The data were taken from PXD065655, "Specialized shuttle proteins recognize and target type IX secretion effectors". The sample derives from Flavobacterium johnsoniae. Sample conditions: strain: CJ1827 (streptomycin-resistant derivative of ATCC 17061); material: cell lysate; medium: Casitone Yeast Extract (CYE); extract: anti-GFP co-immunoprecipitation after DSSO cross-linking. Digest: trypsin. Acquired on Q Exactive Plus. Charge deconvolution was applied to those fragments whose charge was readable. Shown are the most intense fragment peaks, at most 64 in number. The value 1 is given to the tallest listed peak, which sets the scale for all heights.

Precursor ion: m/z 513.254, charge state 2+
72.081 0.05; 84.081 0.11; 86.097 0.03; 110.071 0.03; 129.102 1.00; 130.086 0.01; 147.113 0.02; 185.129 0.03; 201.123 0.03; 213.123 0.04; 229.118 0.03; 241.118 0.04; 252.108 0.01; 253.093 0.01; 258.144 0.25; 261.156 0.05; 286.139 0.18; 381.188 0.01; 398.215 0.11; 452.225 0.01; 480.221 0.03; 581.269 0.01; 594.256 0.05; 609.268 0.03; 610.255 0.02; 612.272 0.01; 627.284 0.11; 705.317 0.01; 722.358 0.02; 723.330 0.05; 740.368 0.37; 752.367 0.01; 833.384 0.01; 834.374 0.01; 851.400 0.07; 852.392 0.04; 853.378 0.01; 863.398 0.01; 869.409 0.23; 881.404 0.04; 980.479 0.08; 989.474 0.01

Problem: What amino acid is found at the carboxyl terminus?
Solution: Lysine, written K.

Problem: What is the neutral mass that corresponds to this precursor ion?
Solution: In daltons, 1024.493, from (m/z − 1.00728) × 2.

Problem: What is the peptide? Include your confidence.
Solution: [Carbamidomethyl]-VELNDHNK [fairly high]

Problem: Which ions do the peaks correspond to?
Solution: 72.081 = immonium V, 84.081 = immonium K-NH3, 86.097 = immonium L/I, 110.071 = immonium H, 129.102 = a1, 130.086 = y1-NH3, 147.113 = y1, 252.108 = int. HN, 253.093 = int. DH, 258.144 = a2, 261.156 = y2, 286.139 = b2, 381.188 = y3-NH3, 398.215 = y3, 480.221 = int. LNDH, 609.268 = y5-H2O, 610.255 = y5-NH3, 627.284 = y5, 722.358 = y6-H2O, 740.368 = y6, 851.400 = y7-H2O, 852.392 = y7-NH3, 869.409 = y7

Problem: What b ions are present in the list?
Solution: b2.